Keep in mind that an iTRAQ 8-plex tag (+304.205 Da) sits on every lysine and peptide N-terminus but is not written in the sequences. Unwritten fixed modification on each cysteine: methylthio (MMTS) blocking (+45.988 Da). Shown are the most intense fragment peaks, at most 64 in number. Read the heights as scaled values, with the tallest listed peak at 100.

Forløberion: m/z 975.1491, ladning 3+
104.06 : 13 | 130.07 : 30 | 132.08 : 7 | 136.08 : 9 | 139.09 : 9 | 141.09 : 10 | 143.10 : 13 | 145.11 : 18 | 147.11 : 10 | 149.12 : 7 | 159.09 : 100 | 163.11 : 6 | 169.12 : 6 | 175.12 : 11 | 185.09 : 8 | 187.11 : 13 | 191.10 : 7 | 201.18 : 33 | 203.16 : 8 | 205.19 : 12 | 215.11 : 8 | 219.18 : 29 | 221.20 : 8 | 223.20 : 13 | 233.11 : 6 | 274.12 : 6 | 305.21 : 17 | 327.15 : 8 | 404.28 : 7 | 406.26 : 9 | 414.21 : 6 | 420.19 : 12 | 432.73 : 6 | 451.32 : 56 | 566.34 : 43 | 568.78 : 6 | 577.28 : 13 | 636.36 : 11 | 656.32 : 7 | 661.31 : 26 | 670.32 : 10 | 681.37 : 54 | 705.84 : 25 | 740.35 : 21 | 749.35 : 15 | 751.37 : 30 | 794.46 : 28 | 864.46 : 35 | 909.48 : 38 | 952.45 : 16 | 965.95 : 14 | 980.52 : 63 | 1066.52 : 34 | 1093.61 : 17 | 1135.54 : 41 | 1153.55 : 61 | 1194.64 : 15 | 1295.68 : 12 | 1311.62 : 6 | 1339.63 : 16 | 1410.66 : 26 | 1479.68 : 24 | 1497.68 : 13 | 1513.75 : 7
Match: TTEDISDSWASMTTIADLN[Deamidated]DK (prob. 99%)
PTMs: deamidation on N19
Theoretical neutral mass: 2922.4266 Da
Error: -0.4 ppm
Explained intensity: 61%
Bonds covered: 18 of 20
Order taken from the database: T2-E3, S6-D7
Ion assignments:
104.06 : 13 = imm. M | 130.07 : 30 = unknown | 132.08 : 7 = unknown | 136.08 : 9 = unknown | 139.09 : 9 = unknown | 141.09 : 10 = unknown | 143.10 : 13 = unknown | 145.11 : 18 = unknown | 147.11 : 10 = unknown | 149.12 : 7 = unknown | 159.09 : 100 = imm. W | 163.11 : 6 = unknown | 169.12 : 6 = unknown | 175.12 : 11 = unknown | 185.09 : 8 = unknown | 187.11 : 13 = unknown | 191.10 : 7 = unknown | 201.18 : 33 = unknown | 203.16 : 8 = unknown | 205.19 : 12 = unknown | 215.11 : 8 = unknown | 219.18 : 29 = unknown | 221.20 : 8 = unknown | 223.20 : 13 = unknown | 233.11 : 6 = unknown | 274.12 : 6 = unknown | 305.21 : 17 = whole tag | 327.15 : 8 = unknown | 404.28 : 7 = unknown | 406.26 : 9 = b1 | 414.21 : 6 = unknown | 420.19 : 12 = unknown | 432.73 : 6 = unknown | 451.32 : 56 = y1 | 566.34 : 43 = y2 | 568.78 : 6 = unknown | 577.28 : 13 = unknown | 636.36 : 11 = b3 | 656.32 : 7 = unknown | 661.31 : 26 = unknown | 670.32 : 10 = unknown | 681.37 : 54 = y3 | 705.84 : 25 = unknown | 740.35 : 21 = unknown | 749.35 : 15 = unknown | 751.37 : 30 = b4 | 794.46 : 28 = y4 | 864.46 : 35 = b5 | 909.48 : 38 = y5 | 952.45 : 16 = unknown | 965.95 : 14 = unknown | 980.52 : 63 = y6 | 1066.52 : 34 = b7 | 1093.61 : 17 = y7 | 1135.54 : 41 = b8-H2O | 1153.55 : 61 = b8 | 1194.64 : 15 = y8 | 1295.68 : 12 = y9 | 1311.62 : 6 = unknown | 1339.63 : 16 = b9 | 1410.66 : 26 = b10 | 1479.68 : 24 = b11-H2O | 1497.68 : 13 = b11 | 1513.75 : 7 = y11

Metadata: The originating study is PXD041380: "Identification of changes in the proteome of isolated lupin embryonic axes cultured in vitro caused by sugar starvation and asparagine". Species listed for the study: Lupinus albus and Lupinus mutabilis. The study asks how sugar starvation and asparagine feeding change the proteome of lupin embryonic axes, with a focus on lipid breakdown, peroxisomes and autophagy. Embryonic axes of white lupin and Andean lupin were isolated from imbibed seeds and cultured for 96 h in the dark on Heller medium with or without 60 mM sucrose, each with or without 35 mM asparagine. Proteins were compared by multiplexed iTRAQ labelling in three independent experiments. Conditions of this sample: material: embryonic axes; time: 96 h in vitro culture; medium: Heller medium. Peptides were generated by digestion with trypsin. Mass spectrometer used: Q Exactive.